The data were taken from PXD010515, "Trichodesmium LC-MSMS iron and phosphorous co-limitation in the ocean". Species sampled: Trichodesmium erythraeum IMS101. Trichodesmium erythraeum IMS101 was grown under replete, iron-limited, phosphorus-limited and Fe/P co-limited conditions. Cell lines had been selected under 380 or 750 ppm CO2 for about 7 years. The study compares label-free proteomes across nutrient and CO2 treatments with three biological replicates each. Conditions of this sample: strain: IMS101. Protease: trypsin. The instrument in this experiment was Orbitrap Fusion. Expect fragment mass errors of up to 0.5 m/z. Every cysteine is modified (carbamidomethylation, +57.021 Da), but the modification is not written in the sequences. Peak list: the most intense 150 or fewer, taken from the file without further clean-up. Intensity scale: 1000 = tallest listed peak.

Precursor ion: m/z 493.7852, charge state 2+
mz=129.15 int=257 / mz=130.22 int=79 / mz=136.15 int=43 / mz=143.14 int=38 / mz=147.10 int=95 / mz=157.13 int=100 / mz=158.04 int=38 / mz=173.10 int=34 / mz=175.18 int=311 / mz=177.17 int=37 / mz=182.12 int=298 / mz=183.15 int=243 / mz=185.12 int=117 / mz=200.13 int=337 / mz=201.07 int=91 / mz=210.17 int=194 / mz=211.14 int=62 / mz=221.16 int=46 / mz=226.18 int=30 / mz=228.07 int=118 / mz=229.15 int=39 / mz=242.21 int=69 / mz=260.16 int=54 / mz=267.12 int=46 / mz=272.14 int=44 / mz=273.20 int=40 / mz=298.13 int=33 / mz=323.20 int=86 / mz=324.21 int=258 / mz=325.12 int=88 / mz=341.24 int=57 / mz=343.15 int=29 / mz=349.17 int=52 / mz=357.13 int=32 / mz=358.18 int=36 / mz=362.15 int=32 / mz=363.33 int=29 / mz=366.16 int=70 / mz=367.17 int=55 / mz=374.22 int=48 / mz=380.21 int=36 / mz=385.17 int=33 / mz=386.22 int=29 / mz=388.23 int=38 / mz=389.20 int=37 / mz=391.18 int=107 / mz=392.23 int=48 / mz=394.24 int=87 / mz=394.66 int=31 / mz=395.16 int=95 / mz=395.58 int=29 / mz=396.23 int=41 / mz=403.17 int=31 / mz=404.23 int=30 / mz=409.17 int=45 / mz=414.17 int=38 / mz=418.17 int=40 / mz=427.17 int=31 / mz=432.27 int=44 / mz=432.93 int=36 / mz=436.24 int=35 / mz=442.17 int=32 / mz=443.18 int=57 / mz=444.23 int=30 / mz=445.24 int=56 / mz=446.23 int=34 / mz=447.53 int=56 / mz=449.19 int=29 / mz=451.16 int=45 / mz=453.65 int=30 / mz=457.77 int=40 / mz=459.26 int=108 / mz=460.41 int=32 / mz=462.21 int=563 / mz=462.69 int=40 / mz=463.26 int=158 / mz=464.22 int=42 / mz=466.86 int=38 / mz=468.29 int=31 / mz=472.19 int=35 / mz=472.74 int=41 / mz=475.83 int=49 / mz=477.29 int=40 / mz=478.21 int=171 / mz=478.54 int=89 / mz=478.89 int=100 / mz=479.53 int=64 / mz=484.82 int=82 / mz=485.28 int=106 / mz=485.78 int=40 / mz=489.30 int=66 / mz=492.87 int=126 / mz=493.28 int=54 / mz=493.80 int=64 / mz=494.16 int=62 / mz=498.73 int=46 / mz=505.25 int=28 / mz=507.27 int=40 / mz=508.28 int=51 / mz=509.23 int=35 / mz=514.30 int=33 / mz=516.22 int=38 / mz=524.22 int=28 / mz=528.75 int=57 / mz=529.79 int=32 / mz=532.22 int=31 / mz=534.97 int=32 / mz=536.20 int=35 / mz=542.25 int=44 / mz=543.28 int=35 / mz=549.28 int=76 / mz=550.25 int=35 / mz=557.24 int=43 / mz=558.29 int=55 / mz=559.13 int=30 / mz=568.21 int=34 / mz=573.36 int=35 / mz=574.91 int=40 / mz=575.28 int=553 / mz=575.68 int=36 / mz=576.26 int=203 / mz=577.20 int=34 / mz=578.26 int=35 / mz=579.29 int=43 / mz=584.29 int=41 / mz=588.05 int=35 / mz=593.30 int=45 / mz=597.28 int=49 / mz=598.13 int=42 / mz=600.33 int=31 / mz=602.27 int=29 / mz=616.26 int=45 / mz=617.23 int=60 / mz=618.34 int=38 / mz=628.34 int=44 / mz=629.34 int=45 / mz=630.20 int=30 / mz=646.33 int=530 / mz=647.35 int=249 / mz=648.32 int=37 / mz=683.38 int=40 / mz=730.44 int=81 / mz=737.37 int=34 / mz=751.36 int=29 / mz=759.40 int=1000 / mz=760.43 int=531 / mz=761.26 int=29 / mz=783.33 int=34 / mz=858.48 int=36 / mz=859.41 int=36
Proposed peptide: QVLAIATDR
Reliability: 99%
Close rivals: -
PTMs: none | Chemical formula: C42H75N13O14 | Precursor error: +0.2 ppm | Explained intensity: 45% | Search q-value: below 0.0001 | Protein's organism: Trichodesmium erythraeum
Peak assignments:
y1	175.18
y3	391.18
y4	462.21
y5	575.28
y6	646.33
y7	759.40
y8	858.48
b2	228.07
b3	341.24
y1-H2O	157.13
y5-H2O	557.24
y6-H2O	628.34
b2-H2O	210.17
b3-H2O	323.20
b3-NH3	324.21
b4-H2O	394.24
b4-NH3	395.16
b5-H2O	507.27
b5-NH3	508.28
b6-NH3	579.29
a2	200.13
precursor-H2O++	484.82
y6 iso1	647.35
y7 iso1	760.43